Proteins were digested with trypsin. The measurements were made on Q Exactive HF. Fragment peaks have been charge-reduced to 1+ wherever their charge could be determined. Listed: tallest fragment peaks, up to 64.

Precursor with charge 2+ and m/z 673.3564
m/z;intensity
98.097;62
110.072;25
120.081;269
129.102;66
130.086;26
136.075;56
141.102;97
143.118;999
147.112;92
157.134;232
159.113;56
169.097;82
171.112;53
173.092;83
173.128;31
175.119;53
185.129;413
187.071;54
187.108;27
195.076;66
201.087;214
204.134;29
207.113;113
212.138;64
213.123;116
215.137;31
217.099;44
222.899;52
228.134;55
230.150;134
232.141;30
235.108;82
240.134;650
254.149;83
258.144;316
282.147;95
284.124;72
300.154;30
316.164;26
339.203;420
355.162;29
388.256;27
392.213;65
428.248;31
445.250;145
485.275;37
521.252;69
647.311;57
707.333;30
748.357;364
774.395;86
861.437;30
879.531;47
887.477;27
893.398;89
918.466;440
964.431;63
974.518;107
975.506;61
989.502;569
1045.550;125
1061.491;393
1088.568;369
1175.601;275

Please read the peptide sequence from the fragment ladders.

Since the precursor at m/z 673.3564 has charge 2+, its neutral mass is 1344.698 Da.

y-ion ladder, read starting at the C-terminus, from H2O plus a proton (19.018):
y1 175.119: +156.101 = R
y2 232.141: +57.022 = G
y4 445.250: +213.109 = maybe G + R, or N + V; order not shown
y6 647.311: +202.061 = maybe A + M, or D + S; order not shown
y7 748.357: +101.046 = T
y8 861.437: +113.080 = L/I
y9 918.466: +57.029 = G
y10 989.502: +71.036 = A
y11 1088.568: +99.066 = V
y12 1175.601: +87.033 = S
Difference between MH+ and the last y ion: 170.10 = L/I with the terminal +57.02

The b series is read from the N-terminus and starts from a proton (1.007):
b1 171.112: +170.105 = L/I with the terminal +57.02
b2 258.144: +87.032 = S
b4 428.248: +170.104 = maybe A + V, or G + L/I; order not shown
b5 485.275: +57.027 = G

Sequence with mass gaps: [Carbamidomethyl]-LSVAGLT{202.061}{213.109}GR. L is written for L/I.

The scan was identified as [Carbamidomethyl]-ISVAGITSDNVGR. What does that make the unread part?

Gap 202.061 -> SD (202.059)
Gap 213.109 -> NV (213.111)
Whole peptide: calculated 1344.700 Da, measured 1344.698.

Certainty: 85%
Peak assignments: 175.119 is y1; 232.141 is y2; 445.250 is y4; 647.311 is y6; 748.357 is y7; 861.437 is y8; 918.466 is y9; 989.502 is y10; 1088.568 is y11; 1175.601 is y12; 171.112 is b1; 258.144 is b2; 428.248 is b4; 485.275 is b5; 240.134 is b2-H2O; 339.203 is b3-H2O; 143.118 is a1; 230.150 is a2; 159.113 is SV-CO internal; 169.097 is SV-H2O internal; 187.108 is SV internal; 215.137 is IT internal; 228.134 is VAG internal